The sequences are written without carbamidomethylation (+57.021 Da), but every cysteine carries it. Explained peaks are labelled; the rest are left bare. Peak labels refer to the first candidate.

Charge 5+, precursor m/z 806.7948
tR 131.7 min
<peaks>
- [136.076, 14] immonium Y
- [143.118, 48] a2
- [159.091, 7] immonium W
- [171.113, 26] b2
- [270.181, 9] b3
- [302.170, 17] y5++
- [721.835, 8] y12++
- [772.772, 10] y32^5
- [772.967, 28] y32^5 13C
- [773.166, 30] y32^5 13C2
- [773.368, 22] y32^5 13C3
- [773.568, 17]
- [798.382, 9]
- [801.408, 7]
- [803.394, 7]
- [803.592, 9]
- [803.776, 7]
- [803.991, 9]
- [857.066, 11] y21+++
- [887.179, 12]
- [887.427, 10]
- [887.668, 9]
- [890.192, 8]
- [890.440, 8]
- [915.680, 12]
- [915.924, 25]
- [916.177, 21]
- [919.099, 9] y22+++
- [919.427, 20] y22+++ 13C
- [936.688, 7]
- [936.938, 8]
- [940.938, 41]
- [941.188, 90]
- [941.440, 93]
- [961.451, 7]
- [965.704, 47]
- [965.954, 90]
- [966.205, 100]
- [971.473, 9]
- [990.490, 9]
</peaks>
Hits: {"GIVTDSVRGNLYWTDWNRDNPKIETSYMDGTNRR": "60%"}
Observed mass: 4028.938 Da

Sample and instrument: Derived from Homo sapiens. The protease here was trypsin. The experiment used HCD for fragmentation.